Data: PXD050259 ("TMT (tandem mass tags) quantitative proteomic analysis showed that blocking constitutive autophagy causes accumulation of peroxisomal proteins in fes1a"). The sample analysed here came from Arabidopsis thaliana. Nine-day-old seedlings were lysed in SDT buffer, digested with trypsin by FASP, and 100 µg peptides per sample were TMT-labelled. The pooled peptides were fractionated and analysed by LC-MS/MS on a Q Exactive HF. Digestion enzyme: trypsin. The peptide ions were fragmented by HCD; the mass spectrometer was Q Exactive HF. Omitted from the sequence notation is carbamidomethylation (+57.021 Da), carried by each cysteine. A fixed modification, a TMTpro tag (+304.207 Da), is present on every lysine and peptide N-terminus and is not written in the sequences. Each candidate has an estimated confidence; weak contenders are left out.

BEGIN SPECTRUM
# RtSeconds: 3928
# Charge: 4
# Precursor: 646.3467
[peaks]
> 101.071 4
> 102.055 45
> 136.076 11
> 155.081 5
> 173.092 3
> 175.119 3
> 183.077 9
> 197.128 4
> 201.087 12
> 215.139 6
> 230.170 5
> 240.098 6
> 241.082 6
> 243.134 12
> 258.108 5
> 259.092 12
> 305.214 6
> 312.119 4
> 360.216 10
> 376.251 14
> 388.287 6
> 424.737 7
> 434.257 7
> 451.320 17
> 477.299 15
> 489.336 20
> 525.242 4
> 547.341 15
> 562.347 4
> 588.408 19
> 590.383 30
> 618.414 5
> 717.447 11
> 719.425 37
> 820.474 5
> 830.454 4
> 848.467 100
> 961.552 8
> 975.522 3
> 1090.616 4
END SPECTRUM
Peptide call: ALVEQEAAYNTLEEEHK
Estimated probability: 90%
Alternatives: none
Modifications: only the fixed ones
Chemical formula: C101[13C]14H182N24[15N]4O38
Theoretical neutral mass: 2581.3521 Da
Share of listed intensity explained: 29%
Backbone bonds with an ion: 5 of 16
Observed mass: 2581.358 Da
Order not fixed by the main ion series: Q5-H16
Peak labels: 101.071 = Q immonium; 102.055 = E immonium; 136.076 = Y immonium; 305.214 = cleaved tag; 376.251 = b1; 451.320 = y1; 489.336 = b2; 588.408 = b3; 717.447 = b4